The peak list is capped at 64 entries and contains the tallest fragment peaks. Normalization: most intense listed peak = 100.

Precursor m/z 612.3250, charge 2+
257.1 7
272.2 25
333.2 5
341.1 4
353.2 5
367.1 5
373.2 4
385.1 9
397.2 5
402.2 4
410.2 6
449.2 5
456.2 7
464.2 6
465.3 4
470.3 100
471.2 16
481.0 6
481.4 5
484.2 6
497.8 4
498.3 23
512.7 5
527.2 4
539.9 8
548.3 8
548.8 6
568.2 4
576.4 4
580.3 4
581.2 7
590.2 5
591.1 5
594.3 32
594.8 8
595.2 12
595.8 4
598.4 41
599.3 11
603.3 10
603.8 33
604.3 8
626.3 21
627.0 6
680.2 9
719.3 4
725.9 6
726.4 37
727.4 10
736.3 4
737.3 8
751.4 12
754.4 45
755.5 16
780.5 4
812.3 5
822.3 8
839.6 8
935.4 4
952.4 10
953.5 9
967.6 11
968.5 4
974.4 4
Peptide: GAQQLQQPTPR
Confidence: almost certain
Mods: none; Molecular formula: C51H86N18O17; Monoisotopic mass: 1222.6418 Da; Intensity explained: 62%; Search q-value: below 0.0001; Protein match: Uncharacterized protein (AB1Y20_011858, A0AB34IL18); Position in protein: 361-371; Protein's organism: Prymnesium parvum; Residues the ladder does not order: G1-A2, P10-R11
Fragment annotation:
b3	257.1
y2	272.2
b4-H2O	367.1
y3	373.2
b4	385.1
y4	470.3
y4 iso1	471.2
b5	498.3
y9++	548.3
y5-H2O	580.3
y5	598.4
y5 iso1	599.3
prec-H2O++	603.8
b6	626.3
y6	726.4
y6 iso1	727.4
b7	754.4
b7 iso1	755.5
y7	839.6
b9-NH3	935.4
b9	952.4
y8	967.6
y8 iso1	968.5

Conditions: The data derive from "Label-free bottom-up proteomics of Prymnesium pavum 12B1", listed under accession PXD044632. Sample source (organism): Prymnesium parvum. Digest: trypsin. Instrument used: Orbitrap Fusion. Fragmentation used: CID. Fragment masses are of low resolution, good to about 0.5 m/z.